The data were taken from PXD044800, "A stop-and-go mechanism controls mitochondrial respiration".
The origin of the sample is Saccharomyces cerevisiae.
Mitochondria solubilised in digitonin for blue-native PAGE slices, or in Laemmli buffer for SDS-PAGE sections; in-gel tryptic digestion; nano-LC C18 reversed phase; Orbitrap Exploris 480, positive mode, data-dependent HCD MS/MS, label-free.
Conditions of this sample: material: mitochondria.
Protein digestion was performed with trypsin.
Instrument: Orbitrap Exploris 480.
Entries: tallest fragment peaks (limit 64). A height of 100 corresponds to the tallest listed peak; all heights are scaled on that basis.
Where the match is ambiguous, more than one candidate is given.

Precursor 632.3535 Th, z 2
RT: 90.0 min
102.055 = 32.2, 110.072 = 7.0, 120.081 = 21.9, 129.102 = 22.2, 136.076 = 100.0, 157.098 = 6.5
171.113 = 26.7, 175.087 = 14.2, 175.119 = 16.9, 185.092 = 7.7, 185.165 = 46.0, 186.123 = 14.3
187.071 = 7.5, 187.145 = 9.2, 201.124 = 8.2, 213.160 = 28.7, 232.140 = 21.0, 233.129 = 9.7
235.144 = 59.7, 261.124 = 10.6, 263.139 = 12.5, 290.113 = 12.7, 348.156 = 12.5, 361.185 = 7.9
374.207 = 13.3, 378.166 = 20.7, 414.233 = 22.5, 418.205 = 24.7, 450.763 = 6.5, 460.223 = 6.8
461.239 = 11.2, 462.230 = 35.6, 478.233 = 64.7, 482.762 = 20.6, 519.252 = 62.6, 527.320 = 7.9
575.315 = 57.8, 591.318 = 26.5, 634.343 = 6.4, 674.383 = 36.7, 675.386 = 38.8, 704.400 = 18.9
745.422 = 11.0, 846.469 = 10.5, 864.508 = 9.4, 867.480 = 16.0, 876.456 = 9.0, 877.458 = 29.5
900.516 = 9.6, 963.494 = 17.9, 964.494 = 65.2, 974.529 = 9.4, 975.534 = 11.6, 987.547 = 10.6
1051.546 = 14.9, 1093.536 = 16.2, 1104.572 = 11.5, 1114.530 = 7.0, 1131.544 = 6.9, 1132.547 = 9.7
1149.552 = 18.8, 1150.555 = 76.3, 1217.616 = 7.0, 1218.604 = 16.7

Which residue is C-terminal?
Lysine, symbol K.

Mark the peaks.
y4 478.233 | y5 +I 591.318 | y6 +I 704.400 | y8++ +PY 482.762 | y9 +S 1051.546 | b2 +IV 213.160 | y1-H2O 129.102 | y4-CH4SO 414.233 | y4-H2O 460.223 | y5-CH4SO 527.320 | y8-CH4SO 900.516 | y8-CH4SO++ 450.763 | y9-CH4SO 987.547 | a2 185.165 | internal SPY 348.156 | internal PYI 374.207 | internal SPYI 461.239 | immonium Y 136.076

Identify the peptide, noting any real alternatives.
IVSPYIIPSM(+15.99)K
Est. probability: 99%

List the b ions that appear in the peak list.
b2.

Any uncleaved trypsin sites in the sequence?
None were missed.